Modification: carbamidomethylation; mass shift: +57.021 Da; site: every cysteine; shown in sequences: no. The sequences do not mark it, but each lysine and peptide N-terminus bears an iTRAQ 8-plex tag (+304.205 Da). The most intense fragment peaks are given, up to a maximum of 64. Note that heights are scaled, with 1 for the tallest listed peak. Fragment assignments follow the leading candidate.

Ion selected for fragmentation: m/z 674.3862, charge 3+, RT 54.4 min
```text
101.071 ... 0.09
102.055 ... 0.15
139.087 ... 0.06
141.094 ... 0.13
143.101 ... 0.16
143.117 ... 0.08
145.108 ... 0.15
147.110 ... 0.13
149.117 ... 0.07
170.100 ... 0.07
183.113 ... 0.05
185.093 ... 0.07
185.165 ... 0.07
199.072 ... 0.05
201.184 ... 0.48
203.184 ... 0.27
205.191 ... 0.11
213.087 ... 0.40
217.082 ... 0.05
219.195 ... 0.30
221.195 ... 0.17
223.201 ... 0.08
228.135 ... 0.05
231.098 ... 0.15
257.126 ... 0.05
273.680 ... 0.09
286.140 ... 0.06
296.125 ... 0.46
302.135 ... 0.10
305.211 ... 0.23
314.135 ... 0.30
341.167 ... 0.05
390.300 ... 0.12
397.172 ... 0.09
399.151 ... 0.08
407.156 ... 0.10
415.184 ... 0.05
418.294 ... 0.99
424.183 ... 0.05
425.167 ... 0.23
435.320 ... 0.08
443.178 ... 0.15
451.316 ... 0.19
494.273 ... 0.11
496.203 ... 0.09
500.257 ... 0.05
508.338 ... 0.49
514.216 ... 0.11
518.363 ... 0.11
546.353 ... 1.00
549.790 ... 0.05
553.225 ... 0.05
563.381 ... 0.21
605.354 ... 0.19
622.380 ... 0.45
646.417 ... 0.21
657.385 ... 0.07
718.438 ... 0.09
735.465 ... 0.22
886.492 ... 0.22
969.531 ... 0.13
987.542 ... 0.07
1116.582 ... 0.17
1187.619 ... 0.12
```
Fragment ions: 451.316 = y1 +K, 508.338 = y2 +G, 622.380 = y3 +N, 735.465 = y4 +L, 418.294 = b1 +L, 546.353 = b2 +Q, 886.492 = b5 +QPD, 987.542 = b6 +T, 1116.582 = b7 +E, 1187.619 = b8 +A, 605.354 = y3-NH3, 718.438 = y4-NH3, 657.385 = b3-NH3, 969.531 = b6-H2O, 390.300 = a1, 518.363 = a2, 646.417 = a3, 185.093 = PD-CO internal, 199.072 = DT-H2O internal, 213.087 = PD internal, 217.082 = DT internal, 228.135 = LN internal, 231.098 = TE internal, 257.126 = QQ internal, 296.125 = PDT-H2O internal, 302.135 = TEA internal, 314.135 = PDT internal, 443.178 = PDTE internal, 514.216 = PDTEA internal, 101.071 = imm(Q), 102.055 = imm(E), 305.211 = whole tag
Best candidate: LQQPDTEAVLNGK, high, 99%
PTMs: only the fixed ones
Formula: C74[13C]14H149N23[15N]2O28
Theoretical neutral mass: 2020.1414 Da
Intensity explained: 66%
Cleavages seen: 10 of 12
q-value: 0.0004
Source protein: Methylosome subunit pICln (Clns1a, Q04753)
Protein positions: 18-30
Measured neutral mass: 2020.137 Da

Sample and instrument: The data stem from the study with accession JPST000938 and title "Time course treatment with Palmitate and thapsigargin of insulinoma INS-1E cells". Species of origin: Rattus rattus. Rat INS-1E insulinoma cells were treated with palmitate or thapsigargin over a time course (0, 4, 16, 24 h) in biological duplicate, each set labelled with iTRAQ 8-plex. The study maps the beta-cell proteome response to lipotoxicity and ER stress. Sample details: material: INS-1E insulinoma cells; strain: INS-1E. The proteins were cleaved with trypsin. Spectra were recorded on LTQ Orbitrap Velos using HCD fragmentation.